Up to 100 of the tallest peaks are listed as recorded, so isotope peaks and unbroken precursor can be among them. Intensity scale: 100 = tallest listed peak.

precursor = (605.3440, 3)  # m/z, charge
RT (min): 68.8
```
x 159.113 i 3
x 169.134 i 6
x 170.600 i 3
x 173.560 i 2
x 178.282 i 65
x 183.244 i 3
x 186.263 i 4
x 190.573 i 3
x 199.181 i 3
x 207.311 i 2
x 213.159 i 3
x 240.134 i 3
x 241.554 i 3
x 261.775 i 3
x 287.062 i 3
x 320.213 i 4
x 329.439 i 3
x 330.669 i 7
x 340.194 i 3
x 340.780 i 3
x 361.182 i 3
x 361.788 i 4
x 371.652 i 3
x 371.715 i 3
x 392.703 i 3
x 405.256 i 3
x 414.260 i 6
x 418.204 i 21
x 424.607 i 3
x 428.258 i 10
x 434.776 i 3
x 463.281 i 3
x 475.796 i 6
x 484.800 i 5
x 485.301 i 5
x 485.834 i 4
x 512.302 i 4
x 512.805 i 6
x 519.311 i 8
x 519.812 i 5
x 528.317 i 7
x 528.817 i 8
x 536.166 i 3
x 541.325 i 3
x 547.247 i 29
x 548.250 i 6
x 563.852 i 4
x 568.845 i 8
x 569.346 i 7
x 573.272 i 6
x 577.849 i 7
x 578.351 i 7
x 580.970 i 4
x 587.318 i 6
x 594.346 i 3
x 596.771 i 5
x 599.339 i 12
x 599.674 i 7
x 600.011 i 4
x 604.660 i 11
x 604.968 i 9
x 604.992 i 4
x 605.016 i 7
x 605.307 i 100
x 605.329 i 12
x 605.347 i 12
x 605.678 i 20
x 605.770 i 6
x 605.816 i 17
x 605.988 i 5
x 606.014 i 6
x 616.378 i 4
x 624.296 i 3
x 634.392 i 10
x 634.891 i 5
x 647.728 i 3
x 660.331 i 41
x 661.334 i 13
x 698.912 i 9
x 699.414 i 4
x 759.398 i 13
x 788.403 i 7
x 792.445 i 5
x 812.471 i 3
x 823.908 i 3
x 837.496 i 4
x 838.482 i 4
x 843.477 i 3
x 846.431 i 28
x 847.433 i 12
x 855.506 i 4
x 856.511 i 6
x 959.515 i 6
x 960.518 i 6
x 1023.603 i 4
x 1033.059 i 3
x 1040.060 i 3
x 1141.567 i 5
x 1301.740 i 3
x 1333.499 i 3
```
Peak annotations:
  660.331 y6
  547.247 y5
  846.431 y8
  418.204 y4
  605.678 precursor+++ isotope
  759.398 y7
  661.334 y6 isotope
  847.433 y8 isotope
  605.347 precursor+++
  599.339 precursor-H2O+++
  428.258 b7++
  634.392 b11++
  698.912 b12++
  519.311 b9-H2O++
  568.845 b10-H2O++
  528.817 b9++ isotope
  528.317 b9++
  569.346 b10-H2O++ isotope
  599.674 precursor-H2O+++ isotope
  578.351 b10++ isotope
  330.669 y6++
  577.849 b10++
  959.515 y9
  960.518 y9 isotope
  475.796 b8-H2O++
  548.250 y5 isotope
  485.301 b8++ isotope
  484.800 b8++
  519.812 b9-H2O++ isotope
  634.891 b11++ isotope
  855.506 b7
  838.482 b7-NH3
  699.414 b12++ isotope
  600.011 precursor-H2O+++ 2nd isotope
  837.496 b7-H2O
  361.182 y3
  371.715 b6++
  843.477 y15++
  213.159 VI internal
Putative peptide: QQKPFLLISVIEGEGR [confident]
Modified residues: none; Chemical formula: C82H136N22O24; Precursor mass error: +0.2 ppm; Share of listed intensity explained: 46%; Cleavages seen: 9 of 15; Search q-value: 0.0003; Organism: Bacillus subtilis

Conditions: The material is from Bacillus subtilis subsp. subtilis str. 168. Recorded for this sample: strain: 168; material: cells, soluble proteome; treatment: in-cell crosslinking with DSSO; extract: crosslinked peptides enriched by cation exchange and size exclusion chromatography. Digestion protease: trypsin. Acquisition instrument: Orbitrap Fusion Lumos.